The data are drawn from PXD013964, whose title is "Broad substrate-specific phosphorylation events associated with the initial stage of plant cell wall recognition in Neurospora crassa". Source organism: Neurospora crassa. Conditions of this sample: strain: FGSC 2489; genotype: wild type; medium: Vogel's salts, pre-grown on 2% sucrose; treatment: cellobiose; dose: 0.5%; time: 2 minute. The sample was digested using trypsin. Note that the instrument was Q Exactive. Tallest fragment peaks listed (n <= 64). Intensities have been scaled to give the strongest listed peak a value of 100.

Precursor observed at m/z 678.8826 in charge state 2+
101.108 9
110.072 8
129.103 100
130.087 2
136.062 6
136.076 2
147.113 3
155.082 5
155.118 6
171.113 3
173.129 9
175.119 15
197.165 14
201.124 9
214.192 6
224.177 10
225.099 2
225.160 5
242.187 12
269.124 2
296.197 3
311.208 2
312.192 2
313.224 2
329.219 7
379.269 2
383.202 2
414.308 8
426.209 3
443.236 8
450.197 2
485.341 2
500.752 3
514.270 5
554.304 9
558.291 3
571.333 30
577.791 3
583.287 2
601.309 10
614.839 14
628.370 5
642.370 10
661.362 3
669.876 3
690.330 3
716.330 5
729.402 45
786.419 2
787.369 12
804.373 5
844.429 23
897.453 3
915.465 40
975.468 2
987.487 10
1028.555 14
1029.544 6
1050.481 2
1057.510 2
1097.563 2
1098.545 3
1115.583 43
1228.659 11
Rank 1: KLSIADSAPGNRK
Confidence: very high
Monoisotopic mass: 1355.7521 Da
Precursor error: -1.1 ppm
Source protein: Casein kinase substrate phosphoprotein PP28 domain-containing protein (NCU06101, Q7S5I6)
Residues: 163-175
Species: Neurospora crassa
Residues the ladder does not order: P9-R12
Ions assigned: y1 +K at 147.113, y5 at 571.333, y6 +A at 642.370, y7 +S at 729.402, y8 +D at 844.429, y9 +A at 915.465, y10 +I at 1028.555, y11 +S at 1115.583, y11++ at 558.291, y12 +L at 1228.659, y12++ at 614.839, b2 +KL at 242.187, b3 +S at 329.219, b6 +IAD at 628.370, y1-H2O at 129.103, y1-NH3 at 130.087, y5-NH3 at 554.304, y9-H2O at 897.453, y11-H2O at 1097.563, b2-H2O at 224.177, b2-NH3 at 225.160, b3-H2O at 311.208, b3-NH3 at 312.192, a1 at 101.108, a2 at 214.192, precursor-H2O++ at 669.876, internal PG at 155.082, internal LS-CO at 173.129, internal LS at 201.124, internal PGN at 269.124